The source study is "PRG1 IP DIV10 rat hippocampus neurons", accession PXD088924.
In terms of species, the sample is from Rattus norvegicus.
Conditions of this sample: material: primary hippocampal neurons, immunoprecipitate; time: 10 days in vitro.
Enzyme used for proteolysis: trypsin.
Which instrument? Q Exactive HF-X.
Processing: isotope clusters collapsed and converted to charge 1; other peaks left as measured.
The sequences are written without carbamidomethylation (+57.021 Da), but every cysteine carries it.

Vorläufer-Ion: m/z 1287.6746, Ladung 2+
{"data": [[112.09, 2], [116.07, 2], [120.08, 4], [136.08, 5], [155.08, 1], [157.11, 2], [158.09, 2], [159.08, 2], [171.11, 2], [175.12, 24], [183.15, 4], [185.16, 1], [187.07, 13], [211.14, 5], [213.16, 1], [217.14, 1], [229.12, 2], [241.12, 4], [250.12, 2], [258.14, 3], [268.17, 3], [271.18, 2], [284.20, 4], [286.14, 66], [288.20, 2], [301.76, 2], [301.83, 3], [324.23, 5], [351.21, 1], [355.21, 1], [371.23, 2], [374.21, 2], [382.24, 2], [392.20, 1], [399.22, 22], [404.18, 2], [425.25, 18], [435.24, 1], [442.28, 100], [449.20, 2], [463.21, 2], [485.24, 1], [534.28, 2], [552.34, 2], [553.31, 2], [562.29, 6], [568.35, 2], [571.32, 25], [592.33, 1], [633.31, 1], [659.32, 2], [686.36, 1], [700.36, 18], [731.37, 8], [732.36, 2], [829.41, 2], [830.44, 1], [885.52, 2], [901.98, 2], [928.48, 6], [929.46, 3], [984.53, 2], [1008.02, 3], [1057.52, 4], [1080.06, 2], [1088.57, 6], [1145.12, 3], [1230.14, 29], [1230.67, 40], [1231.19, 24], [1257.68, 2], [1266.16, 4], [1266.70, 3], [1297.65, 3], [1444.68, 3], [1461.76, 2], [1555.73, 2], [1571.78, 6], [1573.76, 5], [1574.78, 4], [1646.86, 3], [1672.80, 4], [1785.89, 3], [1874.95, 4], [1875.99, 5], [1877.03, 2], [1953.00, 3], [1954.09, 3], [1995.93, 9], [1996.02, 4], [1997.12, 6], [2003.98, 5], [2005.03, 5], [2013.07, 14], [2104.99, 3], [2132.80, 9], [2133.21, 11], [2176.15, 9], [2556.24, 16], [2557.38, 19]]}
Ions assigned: 112.09 is imm R-NH3 | 120.08 is imm F | 136.08 is imm Y | 155.08 is int. PG | 157.11 is y1-H2O | 158.09 is y1-NH3 | 159.08 is a2 | 171.11 is int. AV | 175.12 is y1 | 183.15 is int. PI-CO | 185.16 is int. VI-CO | 187.07 is b2 | 211.14 is int. PI | 213.16 is int. VI | 229.12 is int. VE | 258.14 is a3 | 268.17 is int. PGL | 271.18 is y2-NH3 | 284.20 is int. AVI | 286.14 is b3 | 288.20 is y2 | 324.23 is int. PIL | 371.23 is a4 | 374.21 is int. IYP | 399.22 is b4 | 425.25 is y4-NH3 | 442.28 is y4 | 552.34 is int. PILVE | 553.31 is y5-H2O | 562.29 is b5 | 571.32 is y5 | 700.36 is y6 | 731.37 is y12 2+ | 829.41 is y7 | 885.52 is b8 | 901.98 is y15 2+ | 928.48 is y8 | 1057.52 is y9 | 1080.06 is y18-NH3 2+ | 1088.57 is y18 2+ | 1145.12 is y19 2+ | 1230.14 is y21 2+ | 1297.65 is y11-NH3 | 1444.68 is y12-NH3 | 1461.76 is y12 | 1573.76 is y13-NH3 | 1646.86 is b14 | 1672.80 is y14-NH3 | 1785.89 is y15-NH3 | 1996.02 is y17-NH3 | 2013.07 is y17 | 2176.15 is y18
Shortlist:
#1 DAVIYPILVEFTREVEEEPGLR | 99%
Mods: none
Formula: C117H184N28O37
Theoretical neutral mass: 2573.3377 Da
Precursor error: -1.2 ppm
Matched intensity: 66%
Source protein: Hypoxia up-regulated protein 1 (Hyou1, Q63617)
Location: 439-460
Neutral mass: 2573.335 Da
Order taken from the database: P6-I7, V9-E10, F11-R13, P19-G20